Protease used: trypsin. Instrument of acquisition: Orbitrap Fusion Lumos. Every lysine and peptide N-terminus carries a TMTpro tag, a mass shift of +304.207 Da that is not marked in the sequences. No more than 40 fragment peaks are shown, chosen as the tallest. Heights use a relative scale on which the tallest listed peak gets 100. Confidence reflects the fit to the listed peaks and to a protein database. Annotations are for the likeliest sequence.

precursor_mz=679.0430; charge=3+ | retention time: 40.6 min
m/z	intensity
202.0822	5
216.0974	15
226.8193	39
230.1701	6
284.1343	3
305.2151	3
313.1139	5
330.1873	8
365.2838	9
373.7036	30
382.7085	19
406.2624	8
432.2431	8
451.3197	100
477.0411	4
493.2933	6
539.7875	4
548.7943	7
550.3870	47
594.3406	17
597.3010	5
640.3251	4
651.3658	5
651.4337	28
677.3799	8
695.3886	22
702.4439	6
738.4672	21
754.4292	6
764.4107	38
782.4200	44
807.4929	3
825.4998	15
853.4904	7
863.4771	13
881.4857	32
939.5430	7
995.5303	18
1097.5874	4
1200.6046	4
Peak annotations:
202.0822	int. NS
216.0974	int. NT
305.2151	cleaved tag
406.2624	b(1)
451.3197	y(1)
493.2933	b(2)
550.3870	y(2)
594.3406	b(3)
651.4337	y(3)
677.3799	b(4)-H2O
695.3886	b(4)
738.4672	y(4)
754.4292	a(5)
764.4107	b(5)-H2O
782.4200	b(5)
807.4929	y(5)-H2O
825.4998	y(5)
853.4904	a(6)
863.4771	b(6)-H2O
881.4857	b(6)
939.5430	y(6)
995.5303	b(7)
Matches:
1) TSTTSVNTNSSTVK 0.99
Modifications: only the fixed ones
Formula: C72[13C]14H149N19[15N]4O32
Error: -0.9 ppm
Explained intensity: 73%
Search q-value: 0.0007